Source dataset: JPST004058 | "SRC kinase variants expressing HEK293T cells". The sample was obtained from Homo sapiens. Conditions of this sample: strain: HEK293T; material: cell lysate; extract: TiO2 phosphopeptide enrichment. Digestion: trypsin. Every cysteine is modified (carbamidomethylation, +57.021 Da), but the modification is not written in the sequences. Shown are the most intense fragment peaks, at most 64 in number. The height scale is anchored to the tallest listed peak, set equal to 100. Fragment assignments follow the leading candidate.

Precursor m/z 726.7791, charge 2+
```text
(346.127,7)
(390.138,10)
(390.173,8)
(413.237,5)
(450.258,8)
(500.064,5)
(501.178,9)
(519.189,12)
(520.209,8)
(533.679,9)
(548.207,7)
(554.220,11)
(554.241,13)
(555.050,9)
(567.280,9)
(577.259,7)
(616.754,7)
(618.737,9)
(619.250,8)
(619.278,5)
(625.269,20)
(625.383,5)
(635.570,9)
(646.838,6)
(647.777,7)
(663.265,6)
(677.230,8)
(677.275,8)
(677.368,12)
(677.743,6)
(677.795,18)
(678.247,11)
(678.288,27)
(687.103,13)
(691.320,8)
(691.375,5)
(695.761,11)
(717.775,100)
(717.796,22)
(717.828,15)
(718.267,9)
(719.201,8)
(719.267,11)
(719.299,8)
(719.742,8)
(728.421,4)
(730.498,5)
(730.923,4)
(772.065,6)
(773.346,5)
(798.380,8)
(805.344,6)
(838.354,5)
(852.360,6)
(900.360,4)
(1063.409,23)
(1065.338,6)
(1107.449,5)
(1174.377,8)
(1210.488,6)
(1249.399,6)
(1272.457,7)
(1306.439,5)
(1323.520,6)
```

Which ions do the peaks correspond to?
y2 +Y(ph)K = 390.138 | y3 +E = 519.189 | y8 = 1107.449 | y8²⁺ = 554.220 | y9²⁺ +E = 618.737 | y10 +S = 1323.520 | b3 +ESE = 346.127 | b9 = 1063.409 | b10 +Y(ph) = 1306.439 | y3-H2O = 501.178 | parent-H3PO4²⁺ = 677.795 | parent-H2O²⁺ = 717.775 | parent-NH3²⁺ = 718.267

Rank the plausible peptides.
* ESETSREDEY(ph)K (prob. 0.99)

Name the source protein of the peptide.
Protein phosphatase 1 regulatory subunit 12A (PPP1R12A, O14974), residues 745 to 755.

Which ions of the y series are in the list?
y2, y3, y8, y9 and y10.

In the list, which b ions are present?
b3, b9 and b10.